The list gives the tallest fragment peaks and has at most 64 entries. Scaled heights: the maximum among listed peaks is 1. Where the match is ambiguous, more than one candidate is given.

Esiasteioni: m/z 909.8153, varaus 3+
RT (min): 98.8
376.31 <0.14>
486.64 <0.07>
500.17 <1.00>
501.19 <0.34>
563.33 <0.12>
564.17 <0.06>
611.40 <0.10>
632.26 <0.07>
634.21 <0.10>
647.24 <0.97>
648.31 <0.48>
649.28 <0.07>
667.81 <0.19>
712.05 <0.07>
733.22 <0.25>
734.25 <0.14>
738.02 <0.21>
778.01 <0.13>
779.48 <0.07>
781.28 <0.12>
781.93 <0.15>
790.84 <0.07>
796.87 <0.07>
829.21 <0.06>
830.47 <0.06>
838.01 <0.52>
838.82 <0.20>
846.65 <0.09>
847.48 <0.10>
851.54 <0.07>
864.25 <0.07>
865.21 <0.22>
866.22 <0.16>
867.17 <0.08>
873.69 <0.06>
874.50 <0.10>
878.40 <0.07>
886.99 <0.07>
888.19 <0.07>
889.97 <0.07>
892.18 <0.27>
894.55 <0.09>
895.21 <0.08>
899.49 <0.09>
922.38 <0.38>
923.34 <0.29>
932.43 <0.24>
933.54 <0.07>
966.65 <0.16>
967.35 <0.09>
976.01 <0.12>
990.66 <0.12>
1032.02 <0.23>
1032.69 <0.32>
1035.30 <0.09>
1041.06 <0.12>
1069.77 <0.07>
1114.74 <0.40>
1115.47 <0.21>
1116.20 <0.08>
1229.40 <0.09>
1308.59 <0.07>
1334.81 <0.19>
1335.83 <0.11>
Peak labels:
y4 500.17
y4 iso1 501.19
b3 563.33
b10²⁺ 611.40
b4 634.21
y5 647.24
y5 iso1 648.31
b5 733.22
b5 iso1 734.25
b13-H2O²⁺ 738.02
b15-H2O²⁺ 838.01
y7 865.21
b16-H2O²⁺ 894.55
y8 922.38
y8 iso1 923.34
b17²⁺ 932.43
b18-H2O²⁺ 966.65
b18²⁺ 976.01
b8 990.66
b19-H2O²⁺ 1032.02
y9 1035.30
b19²⁺ 1041.06
b20²⁺ 1114.74
b11 1334.81
b11 iso1 1335.83
ID: [TMT6plex]-YAVAVGSLC[Carbamidomethyl]ALSASLLGSMFPMPR, probability 0.99
Mods: a TMT 6/10/11-plex tag on the N-terminus and carbamidomethylation on C9
Precursor error: +2.9 ppm
Backbone bonds with an ion: 12 of 23
From protein: High affinity cationic amino acid transporter 1 (SLC7A1, P30825)
Residues: 337-360
Species: Homo sapiens
Measured neutral mass: 2726.424 Da

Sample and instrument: Sample source (organism): Homo sapiens. Recorded for this sample: material: cells (streptavidin-enriched proximity-labeled proteins); genotype: doxycycline-inducible AT1R-APEX overexpression; extract: biotin-streptavidin enrichment; method: TMT multiplexed labeling, Orbitrap. Digested with trypsin. Fragmentation | CID. Fragment m/z values are accurate only to about 0.5.